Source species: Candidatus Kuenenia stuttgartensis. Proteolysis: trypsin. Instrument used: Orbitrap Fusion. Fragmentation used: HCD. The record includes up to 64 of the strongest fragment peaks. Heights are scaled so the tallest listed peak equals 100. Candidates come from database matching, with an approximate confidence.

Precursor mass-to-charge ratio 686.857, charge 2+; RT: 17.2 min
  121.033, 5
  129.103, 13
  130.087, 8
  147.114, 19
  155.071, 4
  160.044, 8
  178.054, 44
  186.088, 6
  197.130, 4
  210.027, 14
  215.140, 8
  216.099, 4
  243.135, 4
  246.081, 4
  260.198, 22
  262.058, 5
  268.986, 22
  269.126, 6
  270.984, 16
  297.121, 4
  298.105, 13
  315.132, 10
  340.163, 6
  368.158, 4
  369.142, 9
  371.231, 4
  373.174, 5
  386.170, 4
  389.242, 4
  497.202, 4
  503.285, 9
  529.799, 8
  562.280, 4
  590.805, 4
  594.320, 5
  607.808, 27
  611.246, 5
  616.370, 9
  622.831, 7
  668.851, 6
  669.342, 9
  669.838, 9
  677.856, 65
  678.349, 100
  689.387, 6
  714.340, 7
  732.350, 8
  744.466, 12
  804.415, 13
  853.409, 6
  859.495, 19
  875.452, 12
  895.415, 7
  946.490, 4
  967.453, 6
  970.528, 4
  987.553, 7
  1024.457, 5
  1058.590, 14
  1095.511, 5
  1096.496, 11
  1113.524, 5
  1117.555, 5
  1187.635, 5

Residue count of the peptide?
12 residues.

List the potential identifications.
QGEAQDKLNELK
Reliability: 99%

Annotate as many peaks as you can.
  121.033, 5 [n/a]
  129.103, 13 [y1-H2O]
  130.087, 8 [y1-NH3]
  147.114, 19 [y1]
  155.071, 4 [n/a]
  160.044, 8 [n/a]
  178.054, 44 [n/a]
  186.088, 6 [b2]
  197.130, 4 [n/a]
  210.027, 14 [n/a]
  215.140, 8 [EL-CO internal]
  216.099, 4 [n/a]
  243.135, 4 [EL internal]
  246.081, 4 [n/a]
  260.198, 22 [y2]
  262.058, 5 [n/a]
  268.986, 22 [n/a]
  269.126, 6 [n/a]
  270.984, 16 [n/a]
  297.121, 4 [b3-H2O]
  298.105, 13 [b3-NH3]
  315.132, 10 [b3]
  340.163, 6 [n/a]
  368.158, 4 [b4-H2O]
  369.142, 9 [b4-NH3]
  371.231, 4 [y3-H2O]
  373.174, 5 [n/a]
  386.170, 4 [b4]
  389.242, 4 [y3]
  497.202, 4 [b5-NH3]
  503.285, 9 [y4]
  529.799, 8 [y9²⁺]
  562.280, 4 [n/a]
  590.805, 4 [n/a]
  594.320, 5 [y10²⁺]
  607.808, 27 [n/a]
  611.246, 5 [b6-H2O]
  616.370, 9 [y5]
  622.831, 7 [y11²⁺]
  668.851, 6 [n/a]
  669.342, 9 [n/a]
  669.838, 9 [n/a]
  677.856, 65 [precursor-H2O²⁺]
  678.349, 100 [precursor-NH3²⁺]
  689.387, 6 [n/a]
  714.340, 7 [n/a]
  732.350, 8 [n/a]
  744.466, 12 [y6]
  804.415, 13 [n/a]
  853.409, 6 [b8-NH3]
  859.495, 19 [y7]
  875.452, 12 [n/a]
  895.415, 7 [n/a]
  946.490, 4 [n/a]
  967.453, 6 [b9-NH3]
  970.528, 4 [y8-NH3]
  987.553, 7 [y8]
  1024.457, 5 [n/a]
  1058.590, 14 [y9]
  1095.511, 5 [b10-H2O]
  1096.496, 11 [b10-NH3]
  1113.524, 5 [b10]
  1117.555, 5 [n/a]
  1187.635, 5 [y10]

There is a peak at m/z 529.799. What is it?
m/z 529.799: y9²⁺, the last 9 residues (AQDKLNELK), charge 2+.

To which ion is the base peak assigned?
That peak, m/z 678.349, is precursor-NH3²⁺: the whole peptide after loss of ammonia.